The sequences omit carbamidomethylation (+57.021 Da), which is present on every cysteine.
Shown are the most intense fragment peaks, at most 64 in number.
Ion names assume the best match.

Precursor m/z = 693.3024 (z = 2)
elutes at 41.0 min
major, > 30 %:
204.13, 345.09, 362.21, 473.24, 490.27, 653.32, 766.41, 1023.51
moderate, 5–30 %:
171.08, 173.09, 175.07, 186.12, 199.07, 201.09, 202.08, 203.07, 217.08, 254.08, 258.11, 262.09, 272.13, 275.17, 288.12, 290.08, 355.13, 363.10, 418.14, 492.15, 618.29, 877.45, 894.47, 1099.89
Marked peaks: y2+ +GK = 204.13; y3+ +A = 275.17; y4+ +S = 362.21; y5+ +Q = 490.27; y6+ +Y = 653.32; y7+ +L = 766.41; y8+ +Q = 894.47; y9+ +E = 1023.51; b2+ +DS = 203.07; b3+ +C = 363.10; b4+ +E = 492.15; y2-H2O+ = 186.12; y5-NH3+ = 473.24; y8-NH3+ = 877.45; b3-H2O+ = 345.09; a2+ = 175.07; int EQ = 258.11; int CE-CO = 262.09; int CE = 290.08; int CEQ = 418.14
Candidate peptides: {"DSCEQLYQSAGK": 0.99}
Chemical formula: C56H88N16O23S | Calculated mass: 1384.5929 Da | Explained intensity: 80% | Backbone bonds with an ion: 9 of 11 | Source protein: Uncharacterized protein (THAPSDRAFT_24708, B8CBQ3) | Location: 299-310 | Neutral mass: 1384.590 Da

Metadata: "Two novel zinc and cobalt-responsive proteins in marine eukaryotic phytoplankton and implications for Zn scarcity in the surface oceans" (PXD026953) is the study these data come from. Experimental condition: organism: Thalassiosira pseudonana; strain: CCMP1335; material: whole cells; treatment: cobalt added (no zinc); time: log phase; medium: EDTA-buffered trace metal seawater medium. Digestion was done with trypsin. Acquisition was done on Q Exactive.